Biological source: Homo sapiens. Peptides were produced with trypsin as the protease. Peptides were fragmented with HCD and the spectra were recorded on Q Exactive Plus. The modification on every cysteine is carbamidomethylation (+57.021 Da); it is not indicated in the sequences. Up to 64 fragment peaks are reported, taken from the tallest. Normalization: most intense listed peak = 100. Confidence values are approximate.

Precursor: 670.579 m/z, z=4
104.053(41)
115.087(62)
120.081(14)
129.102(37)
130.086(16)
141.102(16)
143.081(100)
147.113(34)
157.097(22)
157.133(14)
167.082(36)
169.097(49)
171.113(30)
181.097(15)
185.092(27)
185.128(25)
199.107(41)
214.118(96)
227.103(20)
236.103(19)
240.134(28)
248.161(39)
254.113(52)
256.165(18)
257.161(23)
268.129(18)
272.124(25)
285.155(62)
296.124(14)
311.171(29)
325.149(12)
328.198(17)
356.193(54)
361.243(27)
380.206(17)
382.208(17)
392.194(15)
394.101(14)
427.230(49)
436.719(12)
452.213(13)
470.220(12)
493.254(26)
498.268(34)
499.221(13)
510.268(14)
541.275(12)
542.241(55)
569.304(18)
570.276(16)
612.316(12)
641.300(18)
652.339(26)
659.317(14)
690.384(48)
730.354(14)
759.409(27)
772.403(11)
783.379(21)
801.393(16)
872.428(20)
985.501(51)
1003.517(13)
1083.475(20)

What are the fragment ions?
147.113 -> y1 | 248.161 -> y2 | 361.243 -> y3 | 690.384 -> y6 | 1083.475 -> y9 | 542.241 -> y9 2+ | 641.300 -> y11 2+ | 143.081 -> b2 | 214.118 -> b3 | 285.155 -> b4 | 356.193 -> b5 | 427.230 -> b6 | 498.268 -> b7 | 569.304 -> b8 | 801.393 -> b10 | 872.428 -> b11 | 129.102 -> y1-H2O | 130.086 -> y1-NH3 | 759.409 -> y7-H3PO4 | 380.206 -> y7-H3PO4 2+ | 493.254 -> y9-H3PO4 2+ | 652.339 -> b9-H2O | 783.379 -> b10-H2O | 115.087 -> a2 | 257.161 -> a4 | 328.198 -> a5 | 141.102 -> internal-AP-CO | 157.097 -> internal-PS-CO | 157.133 -> internal-AL-CO | 167.082 -> internal-PS-H2O | 169.097 -> internal-AP | 171.113 -> internal-PT-CO | 181.097 -> internal-PT-H2O | 185.092 -> internal-PS | 185.128 -> internal-AL | 199.107 -> internal-PT | 227.103 -> internal-PE | 240.134 -> internal-AAP | 254.113 -> internal-PSS-H2O | 256.165 -> internal-ALA | 272.124 -> internal-PSS | 394.101 -> internal-PES[Phospho] | 470.220 -> internal-PSSPT | 104.053 -> immonium M

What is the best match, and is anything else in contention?
AAAAAAAATMALAAPSSPTPES[Phospho]PTMLTK, confident, 98%